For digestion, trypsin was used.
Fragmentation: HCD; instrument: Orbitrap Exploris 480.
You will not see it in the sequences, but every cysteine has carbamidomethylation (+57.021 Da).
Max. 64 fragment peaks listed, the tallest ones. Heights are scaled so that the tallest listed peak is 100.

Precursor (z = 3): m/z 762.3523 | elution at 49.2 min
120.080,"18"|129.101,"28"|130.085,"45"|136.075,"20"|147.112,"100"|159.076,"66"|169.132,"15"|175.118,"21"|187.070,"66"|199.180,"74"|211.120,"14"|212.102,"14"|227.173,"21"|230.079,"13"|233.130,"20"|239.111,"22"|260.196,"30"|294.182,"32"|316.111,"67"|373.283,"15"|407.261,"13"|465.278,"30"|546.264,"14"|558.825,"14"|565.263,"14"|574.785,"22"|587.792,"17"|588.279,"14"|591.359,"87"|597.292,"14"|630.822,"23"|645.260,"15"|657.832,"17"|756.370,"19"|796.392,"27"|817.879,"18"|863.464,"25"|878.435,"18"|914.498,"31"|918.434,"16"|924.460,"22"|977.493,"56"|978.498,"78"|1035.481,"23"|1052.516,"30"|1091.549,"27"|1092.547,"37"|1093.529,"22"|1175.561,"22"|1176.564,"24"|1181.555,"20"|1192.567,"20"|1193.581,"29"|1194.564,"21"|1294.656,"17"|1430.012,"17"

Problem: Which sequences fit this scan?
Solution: {"DAELNTAEM[+15.9949]LEQQM[+15.9949]NQLFK": "99%"}

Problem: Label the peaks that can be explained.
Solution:
ion	m/z
y1	147.112
b3	316.111
b2	187.070
a2	159.076
y1-NH3	130.085
y2	294.182
y8	1052.516
y1-H2O	129.101
y6	796.392
y8-NH3	1035.481
y7	924.460
y9	1181.555
Imm-F	120.080
y10	1294.656
y3	407.261

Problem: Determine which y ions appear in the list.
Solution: y1, y2, y3, y6, y7, y8, y9 and y10.